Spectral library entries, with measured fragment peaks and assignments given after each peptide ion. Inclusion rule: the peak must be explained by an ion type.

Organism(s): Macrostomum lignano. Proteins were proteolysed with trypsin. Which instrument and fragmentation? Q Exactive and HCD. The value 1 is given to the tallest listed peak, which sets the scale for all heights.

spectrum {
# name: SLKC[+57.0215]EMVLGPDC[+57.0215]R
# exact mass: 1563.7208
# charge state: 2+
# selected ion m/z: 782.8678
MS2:
133.043 , 0.041 <imm(C(cam))>
173.129 , 0.364 <a2>
175.119 , 0.105 <y1>
201.123 , 0.032 <b2>
213.087 , 0.027 <int(PD)>
242.187 , 0.071 <int(LK)>
289.133 , 0.059 <int(KC[+57.0215])>
290.081 , 0.127 <int(C[+57.0215]E)>
318.123 , 0.059 <y2-NH3>
329.217 , 0.040 <b3>
335.149 , 1.000 <y2>
421.121 , 0.175 <int(C[+57.0215]EM)>
471.237 , 0.032 <b4-H2O>
489.248 , 0.151 <b4>
520.189 , 0.055 <int(C[+57.0215]EMV)>
530.201 , 0.060 <y4-NH3>
547.228 , 0.105 <y4>
587.221 , 0.073 <y5-NH3>
604.251 , 0.404 <y5>
618.292 , 0.058 <b5>
682.807 , 0.086 <y11 2+>
700.305 , 0.037 <y6-NH3>
717.336 , 0.316 <y6>
816.404 , 0.174 <y7>
947.445 , 0.159 <y8>
1076.482 , 0.111 <y9>
1236.508 , 0.171 <y10>
}
Match confidence: 99%

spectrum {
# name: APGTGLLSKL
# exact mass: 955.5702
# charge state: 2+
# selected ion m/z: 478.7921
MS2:
132.102 , 0.187 <y1>
141.102 , 1.000 <a2>
169.097 , 0.355 <b2>
198.124 , 0.159 <a3>
226.118 , 0.104 <b3>
238.119 , 0.156 <int(PGT-H2O)>
243.170 , 0.097 <y2-NH3>
256.129 , 0.145 <int(PGT)>
260.197 , 0.517 <y2>
272.161 , 0.127 <int(TGL)>
284.198 , 0.099 <int(GLL)>
313.150 , 0.113 <int(PGTG)>
314.207 , 0.264 <int(LLS)>
329.182 , 0.126 <int(GTGL)>
329.218 , 0.099 <y3-H2O>
347.230 , 0.368 <y3>
426.235 , 0.228 <int(PGTGL)>
434.268 , 0.316 <y9-H2O 2+>
443.273 , 0.659 <y9 2+>
460.311 , 0.246 <y4>
539.318 , 0.142 <int(PGTGLL)>
630.421 , 0.156 <y6>
788.487 , 0.372 <y8>
}
Match confidence: 99%

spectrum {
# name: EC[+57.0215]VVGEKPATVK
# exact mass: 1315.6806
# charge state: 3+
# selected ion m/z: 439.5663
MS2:
102.056 , 0.124 <a1>
129.102 , 1.000 <y1-H2O>
130.087 , 0.306 <y1-NH3>
133.043 , 0.036 <imm(C(cam))>
147.113 , 0.251 <y1>
246.180 , 0.055 <y2>
252.134 , 0.088 <int(PAT-H2O)>
270.145 , 0.106 <int(PAT)>
272.070 , 0.363 <b2-H2O>
286.140 , 0.032 <int(VGE)>
290.081 , 0.073 <b2>
313.697 , 0.047 <y6-NH3 2+>
322.210 , 0.035 <y6 2+>
347.229 , 0.051 <y3>
369.212 , 0.090 <int(PATV)>
371.137 , 0.088 <b3-H2O>
415.243 , 0.226 <y8 2+>
418.265 , 0.030 <y4>
464.777 , 0.166 <y9 2+>
497.306 , 0.089 <y5-H2O>
515.319 , 0.348 <y5>
643.413 , 0.070 <y6>
829.477 , 0.061 <y8>
}
Match confidence: 99%

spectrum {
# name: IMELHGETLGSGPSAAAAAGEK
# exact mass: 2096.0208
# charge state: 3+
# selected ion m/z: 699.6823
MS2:
104.053 , 0.133 <imm(M)>
110.072 , 0.318 <imm(H)>
127.087 , 0.216 <int(GP-CO)>
129.102 , 0.613 <y1-H2O>
130.086 , 0.129 <y1-NH3>
147.113 , 0.322 <y1>
155.082 , 0.213 <int(GP)>
157.097 , 0.245 <int(PS-CO)>
167.082 , 0.157 <int(PS-H2O)>
185.092 , 0.228 <int(PS)>
214.119 , 0.134 <int(AAA)>
217.137 , 0.464 <a2>
224.103 , 0.200 <int(SGP-H2O)>
238.119 , 0.122 <int(PSA-H2O)>
242.114 , 0.137 <int(SGP)>
245.132 , 0.154 <b2>
256.129 , 0.140 <int(PSA)>
258.145 , 0.124 <y2-H2O>
272.160 , 0.162 <int(TLG)>
333.177 , 0.346 <y3>
374.175 , 0.177 <b3>
404.214 , 0.414 <y4>
436.727 , 0.864 <y10 2+>
475.252 , 0.403 <y5>
546.289 , 0.631 <y6>
596.326 , 0.131 <a5>
617.326 , 1.000 <y7>
624.318 , 0.235 <b5>
688.363 , 0.716 <y8>
775.395 , 0.878 <y9>
810.383 , 0.221 <b7>
872.448 , 0.687 <y10>
893.418 , 0.282 <b8-H2O>
911.430 , 0.422 <b8>
929.468 , 0.329 <y11>
1006.507 , 0.142 <b9-H2O>
1016.501 , 0.132 <y12>
1024.514 , 0.148 <b9>
1073.524 , 0.200 <y13>
1081.535 , 0.206 <b10>
1207.581 , 0.169 <b12-H2O>
1225.589 , 0.156 <b12>
}
Match confidence: 99%